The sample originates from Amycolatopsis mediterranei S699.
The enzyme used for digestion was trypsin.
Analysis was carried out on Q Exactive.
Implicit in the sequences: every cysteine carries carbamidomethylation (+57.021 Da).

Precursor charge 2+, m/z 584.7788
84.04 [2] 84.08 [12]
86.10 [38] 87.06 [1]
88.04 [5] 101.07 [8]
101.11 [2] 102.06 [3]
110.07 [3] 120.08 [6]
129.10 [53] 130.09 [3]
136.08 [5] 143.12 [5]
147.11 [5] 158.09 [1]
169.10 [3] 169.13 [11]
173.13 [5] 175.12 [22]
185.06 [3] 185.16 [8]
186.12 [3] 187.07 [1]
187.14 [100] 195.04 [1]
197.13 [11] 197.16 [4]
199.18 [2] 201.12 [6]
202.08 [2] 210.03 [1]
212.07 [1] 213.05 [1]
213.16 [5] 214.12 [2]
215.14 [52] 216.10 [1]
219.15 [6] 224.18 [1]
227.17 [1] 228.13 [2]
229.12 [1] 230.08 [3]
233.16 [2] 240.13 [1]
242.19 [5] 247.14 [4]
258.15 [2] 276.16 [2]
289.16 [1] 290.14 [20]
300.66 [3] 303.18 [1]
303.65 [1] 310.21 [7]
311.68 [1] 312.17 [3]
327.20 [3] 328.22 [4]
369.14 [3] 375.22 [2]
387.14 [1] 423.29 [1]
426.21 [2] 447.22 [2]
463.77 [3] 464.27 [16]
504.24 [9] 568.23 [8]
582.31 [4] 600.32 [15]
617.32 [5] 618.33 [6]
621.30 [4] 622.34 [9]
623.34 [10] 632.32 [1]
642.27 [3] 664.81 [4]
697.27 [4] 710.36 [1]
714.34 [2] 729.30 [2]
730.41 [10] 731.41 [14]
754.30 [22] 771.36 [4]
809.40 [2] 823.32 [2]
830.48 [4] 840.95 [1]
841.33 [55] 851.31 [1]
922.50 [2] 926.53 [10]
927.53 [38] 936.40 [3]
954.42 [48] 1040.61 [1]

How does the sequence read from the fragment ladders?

The precursor is at m/z 584.7788, its charge is 2+, and its neutral mass is 1167.543 Da.

With water plus a proton (19.018) as the starting point, the y ladder from the C-terminus reads:
y1 175.12: +156.10 = R
y2 290.14: +115.02 = D
y4 568.23: +278.09 = a gap, perhaps D + Y, or F + M, or M + M(+15.99)
y5 697.27: +129.04 = E
y6 754.30: +57.03 = G
y7 841.33: +87.03 = S
y8 954.42: +113.09 = L/I
Subtracting the last y ion from MH+: 214.13 = a gap, perhaps L/I + T

b-ion ladder, read starting at the N-terminus, from a single proton (1.007):
b2 215.14: +214.13 = a gap, perhaps L/I + T
b3 328.22: +113.08 = L/I

These singly charged ions give only part of the sequence: [214.13]LSGE[278.09]DR. Read L as L or I.

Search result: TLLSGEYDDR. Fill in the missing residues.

- TL: calculated 214.132, observed 214.13
- YD: calculated 278.090, observed 278.09
Its calculated mass is 1167.541 Da, and the precursor gives 1167.543.

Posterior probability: 0.99
Assigned peaks:
175.12: y1
290.14: y2
568.23: y4
697.27: y5
754.30: y6
841.33: y7
954.42: y8
215.14: b2
328.22: b3
158.09: y1-NH3
369.14: y6-NH3++
823.32: y7-H2O
936.40: y8-H2O
197.13: b2-H2O
310.21: b3-H2O
187.14: a2
173.13: int LS-CO
187.07: int GE
199.18: int LL-CO
201.12: int LS
227.17: int LL
240.13: int LSG-H2O
258.15: int LSG
84.04: imm E-H2O
86.10: imm L/I
88.04: imm D
102.06: imm E
136.08: imm Y
Likely also present: KIPVLIGGGGEK (2+, m/z 584.36): y1 147.11, b2 242.19, y2 276.16, y5 447.22, y6 504.24, y7 617.32, y8 730.41, y10 926.53